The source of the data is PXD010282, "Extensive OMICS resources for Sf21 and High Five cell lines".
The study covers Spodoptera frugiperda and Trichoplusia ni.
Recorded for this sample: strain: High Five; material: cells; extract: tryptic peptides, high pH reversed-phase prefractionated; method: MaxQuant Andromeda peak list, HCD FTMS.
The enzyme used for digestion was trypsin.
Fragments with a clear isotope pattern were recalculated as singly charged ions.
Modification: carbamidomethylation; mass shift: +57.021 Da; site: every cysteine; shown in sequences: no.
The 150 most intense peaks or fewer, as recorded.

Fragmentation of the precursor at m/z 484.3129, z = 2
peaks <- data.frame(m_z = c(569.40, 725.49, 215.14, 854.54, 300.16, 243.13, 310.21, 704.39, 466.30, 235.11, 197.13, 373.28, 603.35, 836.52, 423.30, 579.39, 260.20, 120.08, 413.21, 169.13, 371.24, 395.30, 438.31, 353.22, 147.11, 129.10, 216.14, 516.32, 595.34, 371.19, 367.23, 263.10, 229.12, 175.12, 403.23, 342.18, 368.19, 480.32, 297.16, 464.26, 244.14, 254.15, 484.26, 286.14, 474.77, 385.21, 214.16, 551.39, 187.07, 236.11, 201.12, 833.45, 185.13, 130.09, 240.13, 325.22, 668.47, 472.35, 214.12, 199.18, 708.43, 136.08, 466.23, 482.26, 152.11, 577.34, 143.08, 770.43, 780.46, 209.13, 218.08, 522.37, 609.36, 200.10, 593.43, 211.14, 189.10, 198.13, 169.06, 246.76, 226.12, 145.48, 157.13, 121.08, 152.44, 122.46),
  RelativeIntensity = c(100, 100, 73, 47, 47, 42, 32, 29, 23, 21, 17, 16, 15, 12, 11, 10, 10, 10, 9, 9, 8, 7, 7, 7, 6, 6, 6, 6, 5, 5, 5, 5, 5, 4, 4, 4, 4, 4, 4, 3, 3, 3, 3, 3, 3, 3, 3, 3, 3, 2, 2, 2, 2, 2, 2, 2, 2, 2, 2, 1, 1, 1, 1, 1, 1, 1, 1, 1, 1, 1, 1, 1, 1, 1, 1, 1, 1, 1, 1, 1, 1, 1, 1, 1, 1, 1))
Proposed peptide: LEGVPVLIK
ID confidence: 99%
Mods: none; Formula: C46H82N10O12; Theoretical neutral mass: 966.6114 Da; Precursor mass error: -0.1 ppm; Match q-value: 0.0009; Protein match: Rap1 GTPase-GDP dissociation stimulator 1-A (LOC113495325, A0A7E5VNE1); Species: Trichoplusia ni; Observed mass: 966.611 Da; Order not shown by the fragments: none
Peak assignments:
mz,ion
129.10,y1-H2O
130.09,y1-NH3
147.11,y1
169.06,internal EG-H2O
169.13,internal VP-CO
187.07,internal EG
197.13,internal VP
198.13,internal VP 13C
215.14,a2
216.14,a2 13C
243.13,b2
244.14,b2 13C
254.15,internal GVP
260.20,y2
286.14,internal EGV
300.16,b3
310.21,internal PVL
353.22,internal GVPV
373.28,y3
423.30,internal PVLI
472.35,y4
569.40,y5
577.34,b6-H2O
595.34,b6
668.47,y6
708.43,b7
725.49,y7
836.52,y8-H2O
854.54,y8